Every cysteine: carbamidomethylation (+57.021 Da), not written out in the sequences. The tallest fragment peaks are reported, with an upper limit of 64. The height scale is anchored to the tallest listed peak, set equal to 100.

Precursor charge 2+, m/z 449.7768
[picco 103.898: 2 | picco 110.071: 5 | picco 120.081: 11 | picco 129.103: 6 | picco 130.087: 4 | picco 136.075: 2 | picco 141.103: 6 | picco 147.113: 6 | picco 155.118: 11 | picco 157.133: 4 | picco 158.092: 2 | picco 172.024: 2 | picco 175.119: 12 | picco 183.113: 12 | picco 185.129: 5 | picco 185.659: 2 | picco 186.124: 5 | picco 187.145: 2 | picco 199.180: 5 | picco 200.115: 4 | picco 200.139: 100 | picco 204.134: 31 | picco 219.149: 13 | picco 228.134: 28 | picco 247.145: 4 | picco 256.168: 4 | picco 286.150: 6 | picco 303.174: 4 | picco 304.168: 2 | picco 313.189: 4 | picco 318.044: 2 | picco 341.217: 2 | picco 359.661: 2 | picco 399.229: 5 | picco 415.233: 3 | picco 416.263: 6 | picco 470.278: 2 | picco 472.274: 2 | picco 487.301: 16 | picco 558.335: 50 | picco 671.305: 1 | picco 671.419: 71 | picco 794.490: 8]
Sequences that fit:
1) NIIAALGAR - 0.99
Mods: none
Formula: C39H71N13O11
Calculated monoisotopic mass: 897.5396 Da
Precursor mass error: -0.6 ppm
Explained intensity: 68%
Bonds covered: 6 of 8
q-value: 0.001
Source protein: 4-hydroxy-3-methylbut-2-enyl diphosphate reductase (ispH, Q1LFP0)
Residues: 173-181
Organism: Cupriavidus metallidurans
Precursor neutral mass: 897.539 Da
What each peak is:
[picco 103.898: 2 (unknown) | picco 110.071: 5 (unknown) | picco 120.081: 11 (unknown) | picco 129.103: 6 (unknown) | picco 130.087: 4 (unknown) | picco 136.075: 2 (unknown) | picco 141.103: 6 (unknown) | picco 147.113: 6 (unknown) | picco 155.118: 11 (unknown) | picco 157.133: 4 (internal IA-28) | picco 158.092: 2 (y1-17) | picco 172.024: 2 (unknown) | picco 175.119: 12 (y1) | picco 183.113: 12 (unknown) | picco 185.129: 5 (internal IA) | picco 185.659: 2 (unknown) | picco 186.124: 5 (unknown) | picco 187.145: 2 (unknown) | picco 199.180: 5 (unknown) | picco 200.115: 4 (unknown) | picco 200.139: 100 (a2) | picco 204.134: 31 (unknown) | picco 219.149: 13 (unknown) | picco 228.134: 28 (b2) | picco 247.145: 4 (unknown) | picco 256.168: 4 (internal IAA) | picco 286.150: 6 (y3-17) | picco 303.174: 4 (y3) | picco 304.168: 2 (unknown) | picco 313.189: 4 (internal AALG) | picco 318.044: 2 (unknown) | picco 341.217: 2 (b3) | picco 359.661: 2 (unknown) | picco 399.229: 5 (y4-17) | picco 415.233: 3 (unknown) | picco 416.263: 6 (y4) | picco 470.278: 2 (y5-17) | picco 472.274: 2 (unknown) | picco 487.301: 16 (y5) | picco 558.335: 50 (y6) | picco 671.305: 1 (unknown) | picco 671.419: 71 (y7) | picco 794.490: 8 (unknown)]

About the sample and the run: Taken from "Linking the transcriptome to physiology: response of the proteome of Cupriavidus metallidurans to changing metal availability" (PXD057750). Derived from Cupriavidus metallidurans CH34. Protease: trypsin. MS/MS on Orbitrap Exploris 480, fragmentation by HCD.